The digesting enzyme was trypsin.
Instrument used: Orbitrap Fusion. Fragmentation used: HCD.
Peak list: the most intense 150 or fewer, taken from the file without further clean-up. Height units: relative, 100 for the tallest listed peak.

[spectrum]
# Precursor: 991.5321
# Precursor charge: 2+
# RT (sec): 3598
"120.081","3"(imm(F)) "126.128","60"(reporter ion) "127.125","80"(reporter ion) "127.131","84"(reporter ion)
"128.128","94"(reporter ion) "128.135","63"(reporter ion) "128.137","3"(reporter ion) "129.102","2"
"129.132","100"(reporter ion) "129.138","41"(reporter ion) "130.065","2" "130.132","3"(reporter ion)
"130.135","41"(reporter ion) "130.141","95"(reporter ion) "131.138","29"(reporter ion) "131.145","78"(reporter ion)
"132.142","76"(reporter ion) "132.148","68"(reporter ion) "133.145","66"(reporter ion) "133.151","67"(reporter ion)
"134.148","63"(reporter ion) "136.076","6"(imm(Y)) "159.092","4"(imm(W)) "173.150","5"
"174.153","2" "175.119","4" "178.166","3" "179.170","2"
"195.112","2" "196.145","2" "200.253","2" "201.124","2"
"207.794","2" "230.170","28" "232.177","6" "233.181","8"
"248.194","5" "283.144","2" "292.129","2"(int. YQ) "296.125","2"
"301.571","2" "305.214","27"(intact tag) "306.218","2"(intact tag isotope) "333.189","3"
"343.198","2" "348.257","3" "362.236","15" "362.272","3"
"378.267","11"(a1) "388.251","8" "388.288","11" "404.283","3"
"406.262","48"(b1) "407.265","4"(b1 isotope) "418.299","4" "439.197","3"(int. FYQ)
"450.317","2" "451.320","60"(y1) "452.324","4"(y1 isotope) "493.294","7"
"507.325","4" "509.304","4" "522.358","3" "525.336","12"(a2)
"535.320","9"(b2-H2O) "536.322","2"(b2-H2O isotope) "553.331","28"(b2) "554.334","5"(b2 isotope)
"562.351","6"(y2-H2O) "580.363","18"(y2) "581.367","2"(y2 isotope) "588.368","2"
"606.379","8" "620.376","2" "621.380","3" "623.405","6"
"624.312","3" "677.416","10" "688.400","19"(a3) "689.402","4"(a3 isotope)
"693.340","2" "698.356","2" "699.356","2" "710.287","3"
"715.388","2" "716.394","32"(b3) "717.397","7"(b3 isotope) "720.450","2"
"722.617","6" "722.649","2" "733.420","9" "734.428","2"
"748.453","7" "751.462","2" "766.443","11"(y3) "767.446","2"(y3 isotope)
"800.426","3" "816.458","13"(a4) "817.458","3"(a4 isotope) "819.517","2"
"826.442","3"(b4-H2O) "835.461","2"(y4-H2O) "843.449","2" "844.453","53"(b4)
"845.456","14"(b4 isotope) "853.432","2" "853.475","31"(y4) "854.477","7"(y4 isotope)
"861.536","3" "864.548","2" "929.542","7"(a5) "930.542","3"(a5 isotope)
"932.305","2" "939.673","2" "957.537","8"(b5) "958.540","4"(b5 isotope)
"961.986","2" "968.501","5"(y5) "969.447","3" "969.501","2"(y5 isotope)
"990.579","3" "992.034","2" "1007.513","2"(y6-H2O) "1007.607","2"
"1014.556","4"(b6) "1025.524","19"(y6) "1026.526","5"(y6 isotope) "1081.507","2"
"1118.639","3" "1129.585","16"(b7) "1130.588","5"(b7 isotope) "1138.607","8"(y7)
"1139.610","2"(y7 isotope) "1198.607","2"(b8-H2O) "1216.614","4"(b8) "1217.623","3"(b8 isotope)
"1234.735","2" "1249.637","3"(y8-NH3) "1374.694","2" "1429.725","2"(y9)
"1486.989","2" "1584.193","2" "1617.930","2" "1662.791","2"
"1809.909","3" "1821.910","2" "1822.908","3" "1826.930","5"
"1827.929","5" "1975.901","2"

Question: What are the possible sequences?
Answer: [+304.2071]-TFYQIGDSWEK[+304.2071] - secure
Likely interfering peptide: [+304.2071]-TSLAALEQIQTAK[+304.2071] (2+, m/z 991.59): b2 at 493.294; y2 at 522.358; b3 at 606.379; y3 at 623.405; b4 at 677.416; b5 at 748.453; y4 at 751.462; b6 at 861.536; y5 at 864.548; b7 at 990.579; b8 at 1118.639; y8 at 1234.735